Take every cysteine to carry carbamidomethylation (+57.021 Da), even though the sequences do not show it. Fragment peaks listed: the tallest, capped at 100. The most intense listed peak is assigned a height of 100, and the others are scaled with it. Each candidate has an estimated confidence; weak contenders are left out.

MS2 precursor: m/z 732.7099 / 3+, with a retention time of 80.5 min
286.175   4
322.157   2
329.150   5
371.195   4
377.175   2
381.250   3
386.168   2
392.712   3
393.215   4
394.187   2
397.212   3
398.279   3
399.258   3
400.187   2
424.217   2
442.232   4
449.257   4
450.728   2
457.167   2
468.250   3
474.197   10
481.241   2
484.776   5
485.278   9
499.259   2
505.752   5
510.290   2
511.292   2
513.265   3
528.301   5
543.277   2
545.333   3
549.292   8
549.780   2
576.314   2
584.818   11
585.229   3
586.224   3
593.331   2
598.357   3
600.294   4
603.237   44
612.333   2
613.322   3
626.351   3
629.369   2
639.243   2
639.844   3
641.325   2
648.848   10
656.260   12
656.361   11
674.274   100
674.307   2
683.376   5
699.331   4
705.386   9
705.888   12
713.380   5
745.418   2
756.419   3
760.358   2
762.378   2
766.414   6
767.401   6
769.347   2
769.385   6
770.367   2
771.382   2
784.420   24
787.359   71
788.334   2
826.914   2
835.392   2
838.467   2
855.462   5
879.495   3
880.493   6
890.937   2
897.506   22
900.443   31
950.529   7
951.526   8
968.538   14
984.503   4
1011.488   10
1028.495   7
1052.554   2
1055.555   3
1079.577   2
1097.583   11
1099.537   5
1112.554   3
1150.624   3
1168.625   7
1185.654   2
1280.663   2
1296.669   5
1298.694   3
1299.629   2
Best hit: IATLEQQLAEAQLIAED[Dehydrated]SDR, 60%; else IATLEQQLAEAQLIAEDS[Dehydrated]DR, 15%; else IATLEQQLAEAQLIAEDSD[Dehydrated]R, 10%; else something else, 15%
Annotation, assuming the first:
y6	674.274
y7	787.359
y5	603.237
y8	900.443
b7	784.420
b8	897.506
b9	968.538
y6-H2O	656.260
b10	1097.583
b6	656.361
y9-NH3	1011.488
y4	474.197
b9-NH3	951.526
b9-H2O	950.529
y9	1028.495
b11	1168.625
b7-H2O	766.414
b7-NH3	767.401
b8-NH3	880.493
y10	1099.537
b5	528.301
y9-H2O++	505.752
b12	1296.669
b3	286.175
int. QLAE	442.232
int. LEQ	371.195
b4	399.258
b11-H2O	1150.624
y5-H2O	585.229
b8-H2O	879.495
b4-H2O	381.250
y12	1299.629
y3	377.175
y14-NH3++	762.378
b10-H2O	1079.577
b5-H2O	510.290
y16-NH3++	890.937
y7-H2O	769.347
y7++	394.187
y8++	450.728
y4-NH3	457.167
int. EQQ	386.168

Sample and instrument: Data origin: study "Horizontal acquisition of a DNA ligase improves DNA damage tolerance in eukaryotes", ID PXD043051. organism=Adineta vaga. Experimental condition: material: whole animal soluble protein extract. enzyme=trypsin. Data acquired on timsTOF Pro.